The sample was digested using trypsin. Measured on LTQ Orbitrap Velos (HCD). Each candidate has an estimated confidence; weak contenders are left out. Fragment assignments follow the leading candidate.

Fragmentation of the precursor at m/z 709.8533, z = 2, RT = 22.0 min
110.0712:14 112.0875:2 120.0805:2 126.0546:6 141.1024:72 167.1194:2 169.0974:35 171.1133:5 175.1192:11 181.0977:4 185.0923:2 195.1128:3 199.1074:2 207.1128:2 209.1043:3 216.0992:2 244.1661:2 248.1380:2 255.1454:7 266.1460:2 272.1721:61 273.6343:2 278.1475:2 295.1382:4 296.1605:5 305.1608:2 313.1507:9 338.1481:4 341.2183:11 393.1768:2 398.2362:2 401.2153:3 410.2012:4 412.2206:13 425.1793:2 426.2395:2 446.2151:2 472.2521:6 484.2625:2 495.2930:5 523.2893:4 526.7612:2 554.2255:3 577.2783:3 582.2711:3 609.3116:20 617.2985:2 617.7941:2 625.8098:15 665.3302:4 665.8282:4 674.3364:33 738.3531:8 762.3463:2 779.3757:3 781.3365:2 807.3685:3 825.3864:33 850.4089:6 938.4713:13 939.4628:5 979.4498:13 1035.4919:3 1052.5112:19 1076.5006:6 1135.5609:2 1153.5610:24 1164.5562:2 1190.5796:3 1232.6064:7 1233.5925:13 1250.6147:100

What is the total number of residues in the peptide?
Residue count: 13.

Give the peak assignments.
y(1) = 175.1192 | y(2) = 272.1721 | y(3) = 401.2153 | y(4) = 472.2521 | y(5) = 609.3116 | y(6) = 738.3531 | y(7) = 825.3864 | y(8) = 938.4713 | y(9) = 1052.5112 | y(9)++ = 526.7612 | y(10) = 1153.5610 | y(10)++ = 577.2783 | y(11) = 1250.6147 | y(11)++ = 625.8098 | y(12)++ = 674.3364 | b(2) = 169.0974 | y(2)-NH3 = 255.1454 | y(7)-H2O = 807.3685 | y(9)-NH3 = 1035.4919 | y(10)-H2O = 1135.5609 | y(11)-H2O = 1232.6064 | y(11)-NH3 = 1233.5925 | y(11)-NH3++ = 617.2985 | y(12)-H2O++ = 665.3302 | y(12)-NH3++ = 665.8282 | b(3)-H2O = 248.1380 | a(2) = 141.1024 | internal PP-CO = 167.1194 | internal PT-CO = 171.1133 | internal PT-H2O = 181.0977 | internal PP = 195.1128 | internal PT = 199.1074 | internal HA = 209.1043 | internal TN = 216.0992 | internal PTN-H2O = 295.1382 | internal PPT = 296.1605 | internal PTN = 313.1507 | internal EHA = 338.1481 | internal PPTN = 410.2012 | internal SEHA = 425.1793 | internal PPTNL = 523.2893 | immonium H = 110.0712 | immonium R-NH3 = 112.0875

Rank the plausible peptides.
- APPTNLSEHAEPR - almost certain

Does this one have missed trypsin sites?
No site was missed.